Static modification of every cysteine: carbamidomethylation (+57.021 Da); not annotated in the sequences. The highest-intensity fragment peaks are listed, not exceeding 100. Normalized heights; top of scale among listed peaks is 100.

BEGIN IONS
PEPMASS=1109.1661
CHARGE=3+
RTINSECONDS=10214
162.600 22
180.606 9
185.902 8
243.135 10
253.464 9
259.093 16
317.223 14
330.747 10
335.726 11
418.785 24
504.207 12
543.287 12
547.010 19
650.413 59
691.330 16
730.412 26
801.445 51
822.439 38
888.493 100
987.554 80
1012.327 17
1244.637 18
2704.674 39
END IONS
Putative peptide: YAYTPLIDDS[+79.9663]DDEEIEEFLVSANIADGIK (25%) / YAYT[+79.9663]PLIDDSDDEEIEEFLVSANIADGIK (25%) / YAY[+79.9663]TPLIDDSDDEEIEEFLVSANIADGIK (10%)
Localization is not certain.
Precursor neutral mass: 3324.476 Da
Assigned peaks for the leading candidate: [(243.14, "y_5-H2O^2"), (259.09, "int. EE"), (317.22, "y_3"), (730.41, "y_7"), (801.45, "y_8"), (822.44, "b_7"), (888.49, "y_9"), (987.55, "y_10")]

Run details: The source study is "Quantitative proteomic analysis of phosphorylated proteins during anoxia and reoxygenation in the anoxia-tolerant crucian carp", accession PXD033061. Biological source: Carassius carassius. Recorded for this sample: material: brain; extract: phosphopeptides (TiO2 enrichment). Protein digestion was performed with trypsin. Mass spectrometer: Q Exactive.